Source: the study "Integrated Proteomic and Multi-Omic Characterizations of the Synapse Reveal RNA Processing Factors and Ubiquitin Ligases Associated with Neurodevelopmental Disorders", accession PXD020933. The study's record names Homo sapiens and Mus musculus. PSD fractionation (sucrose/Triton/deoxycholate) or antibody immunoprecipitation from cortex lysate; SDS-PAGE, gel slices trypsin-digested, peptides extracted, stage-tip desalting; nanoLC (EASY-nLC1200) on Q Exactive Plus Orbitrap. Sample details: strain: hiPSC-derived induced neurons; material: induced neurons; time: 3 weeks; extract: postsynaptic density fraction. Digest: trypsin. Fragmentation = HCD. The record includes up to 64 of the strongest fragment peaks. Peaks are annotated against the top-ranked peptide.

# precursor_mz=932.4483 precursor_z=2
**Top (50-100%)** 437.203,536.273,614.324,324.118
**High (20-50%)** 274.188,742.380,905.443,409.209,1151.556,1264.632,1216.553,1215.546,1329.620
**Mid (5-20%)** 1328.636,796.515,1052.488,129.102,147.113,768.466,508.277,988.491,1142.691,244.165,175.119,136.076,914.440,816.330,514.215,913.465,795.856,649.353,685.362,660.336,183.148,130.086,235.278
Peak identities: 175.119: y1, 274.188: y2, 614.324: y5, 685.362: y6, 742.380: y7, 905.443: y8, 1052.488: y9, 1215.546: y10, 1328.636: y11, 324.118: b3, 437.203: b4, 536.273: b5, 649.353: b6, 1264.632: y11-CH4SO, 1329.620: b12-H2O, 409.209: a4, 508.277: a5, 136.076: imm(Y), 1216.553: y10 M+1
Shortlist:
* [-17.0265]-QDPLVLYM[+15.9949]YGAPQDVR | 0.99
Mods: cyclisation to pyroglutamate on the N-terminus and oxidation on M8
Molecular formula: C84H126N20O26S
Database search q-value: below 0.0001
Neutral mass: 1862.882 Da
Order not fixed by the main ion series: Q1-P3, P12-D14